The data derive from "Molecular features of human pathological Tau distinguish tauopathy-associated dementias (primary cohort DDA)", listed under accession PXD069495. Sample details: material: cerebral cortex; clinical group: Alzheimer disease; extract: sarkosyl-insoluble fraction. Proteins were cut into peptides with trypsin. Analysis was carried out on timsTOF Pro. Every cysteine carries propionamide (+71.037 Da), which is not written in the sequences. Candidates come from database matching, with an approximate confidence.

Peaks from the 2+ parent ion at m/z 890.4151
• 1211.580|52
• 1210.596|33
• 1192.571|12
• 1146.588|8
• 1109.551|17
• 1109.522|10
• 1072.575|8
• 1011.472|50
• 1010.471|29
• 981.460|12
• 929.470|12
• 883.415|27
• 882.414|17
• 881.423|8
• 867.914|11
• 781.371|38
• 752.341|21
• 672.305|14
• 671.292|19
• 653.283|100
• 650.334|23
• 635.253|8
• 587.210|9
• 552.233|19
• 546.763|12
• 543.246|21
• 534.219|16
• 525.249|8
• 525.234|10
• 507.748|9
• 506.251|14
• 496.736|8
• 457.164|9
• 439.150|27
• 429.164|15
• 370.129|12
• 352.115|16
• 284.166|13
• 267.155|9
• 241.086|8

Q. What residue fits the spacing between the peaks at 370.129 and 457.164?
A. Peak-to-peak difference 87.035; matches serine (S), residue mass 87.032.

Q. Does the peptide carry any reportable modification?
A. Yes, namely cyclisation to pyroglutamate on the N-terminus and oxidation on M11.

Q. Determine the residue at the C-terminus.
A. Arginine (R).

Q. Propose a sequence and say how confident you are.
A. [Gln->pyro-Glu]-QEESITVQTMM[Oxidation]NTLR, probability 0.98

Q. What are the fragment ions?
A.
241.086,b2
352.115,b3-18
370.129,b3
429.164,a4
439.150,b4-18
457.164,b4
496.736,y8-18^2+
546.763,y9-17^2+
552.233,b5-18
650.334,y5
653.283,b6-18
671.292,b6
752.341,b7-18
781.371,y6
881.423,p-18^2+
882.414,y7
981.460,b9-18
1010.471,y8
1109.551,y9
1192.571,y10-18
1210.596,y10

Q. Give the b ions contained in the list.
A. b2, b3, b4 and b6.

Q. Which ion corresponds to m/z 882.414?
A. The ion y7 gives the peak at m/z 882.414; it corresponds to the last 7 residues (TMMNTLR), charge 1+.

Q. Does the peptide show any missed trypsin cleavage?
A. It has none.

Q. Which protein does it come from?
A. Secernin-1 (SCRN1, Q12765), residues 245 to 259.